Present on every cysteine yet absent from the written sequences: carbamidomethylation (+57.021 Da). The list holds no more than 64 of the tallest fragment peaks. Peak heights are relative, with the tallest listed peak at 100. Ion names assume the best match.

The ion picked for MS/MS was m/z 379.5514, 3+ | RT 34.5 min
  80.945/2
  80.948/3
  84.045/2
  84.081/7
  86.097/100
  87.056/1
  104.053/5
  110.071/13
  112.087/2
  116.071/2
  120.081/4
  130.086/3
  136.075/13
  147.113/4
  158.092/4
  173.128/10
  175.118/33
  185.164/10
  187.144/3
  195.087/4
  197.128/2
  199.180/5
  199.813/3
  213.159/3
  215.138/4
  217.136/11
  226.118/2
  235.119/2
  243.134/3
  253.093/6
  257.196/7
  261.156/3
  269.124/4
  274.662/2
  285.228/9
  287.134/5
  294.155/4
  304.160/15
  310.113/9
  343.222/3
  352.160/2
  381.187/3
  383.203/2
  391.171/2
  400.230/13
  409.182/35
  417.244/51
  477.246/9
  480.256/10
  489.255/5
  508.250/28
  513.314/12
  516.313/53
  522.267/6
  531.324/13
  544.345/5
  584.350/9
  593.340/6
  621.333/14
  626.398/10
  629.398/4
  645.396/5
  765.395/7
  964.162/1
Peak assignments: 175.118 [y1 +R]; 304.160 [y2 +E]; 417.244 [y3 +I]; 516.313 [y4 +V]; 629.398 [y5 +I]; 294.155 [b3 +VGH]; 409.182 [b4 +D]; 508.250 [b5 +V]; 621.333 [b6 +I]; 158.092 [y1-NH3]; 287.134 [y2-NH3]; 391.171 [b4-H2O]; 381.187 [a4]; 480.256 [a5]; 593.340 [a6]; 185.164 [int. VI-CO]; 195.087 [int. GH]; 213.159 [int. VI]; 215.138 [int. IE-CO]; 243.134 [int. IE]; 253.093 [int. HD]; 310.113 [int. GHD]; 352.160 [int. HDV]; 84.045 [immonium E-H2O]; 86.097 [immonium L/I]; 110.071 [immonium H]; 112.087 [immonium R-NH3]
Call: VGHDVIVIER (99%)
Mods: none
Theoretical neutral mass: 1135.6350 Da
Mass error: -2.3 ppm
Intensity explained: 67%
Cleavages seen: 7 of 9
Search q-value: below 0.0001
Order not shown by the fragments: V1-H3

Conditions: The analysed material came from Schistosoma mansoni. Conditions of this sample: material: esophageal fragment of adult worm; time: adult, 45 days after mouse infection. Digestion enzyme: trypsin. The experiment used Q Exactive HF as its mass spectrometer.